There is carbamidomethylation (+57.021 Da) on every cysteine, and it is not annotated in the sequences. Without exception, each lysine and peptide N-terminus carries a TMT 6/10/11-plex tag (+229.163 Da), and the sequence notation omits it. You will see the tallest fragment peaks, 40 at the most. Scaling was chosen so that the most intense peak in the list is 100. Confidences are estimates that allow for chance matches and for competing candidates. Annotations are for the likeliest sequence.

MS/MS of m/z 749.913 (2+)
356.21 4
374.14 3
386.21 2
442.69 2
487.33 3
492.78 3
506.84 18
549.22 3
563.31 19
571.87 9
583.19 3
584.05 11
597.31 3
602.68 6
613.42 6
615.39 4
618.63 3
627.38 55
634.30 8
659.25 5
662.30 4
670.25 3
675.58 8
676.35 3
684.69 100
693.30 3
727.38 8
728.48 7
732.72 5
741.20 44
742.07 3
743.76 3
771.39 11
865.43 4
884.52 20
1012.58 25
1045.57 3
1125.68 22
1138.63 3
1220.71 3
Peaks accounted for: 374.14 = y_3+ +QNL, 615.39 = y_5+ +QL, 865.43 = y_7+ +HL, 634.30 = b_3+ +FQE, 771.39 = b_4+ +H, 884.52 = b_5+ +L, 1012.58 = b_6+ +Q, 506.84 = b_6++, 1125.68 = b_7+ +L, 563.31 = b_7++, 627.38 = b_8++ +Q, 684.69 = b_9++ +N, 356.21 = y_3-H2O+, 675.58 = b_9-H2O++, 741.20 = precursor-H2O++
Putative peptide: FQEHLQLQNL
Assignment confidence: 99%
Modifications: only the fixed ones
Formula: C65[13C]4H108N17[15N]O19
Explained intensity: 76%
Cleavages seen: 7 of 9
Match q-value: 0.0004
Protein's organism: Rattus norvegicus
Measured neutral mass: 1497.811 Da
Residues whose order the peaks leave open: F1-E3

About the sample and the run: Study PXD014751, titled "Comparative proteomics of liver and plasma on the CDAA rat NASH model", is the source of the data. The sample was prepared from Rattus norvegicus. The sample: strain: Han Wistar (RjHan:WI); time: 12 weeks on diet; diet: CDAA and CSAA animals mixed in one TMT plex. Cleavage enzyme: trypsin. For these measurements the instrument was Orbitrap Fusion Lumos and fragmentation was done by CID. Fragment tolerance: 0.5 m/z.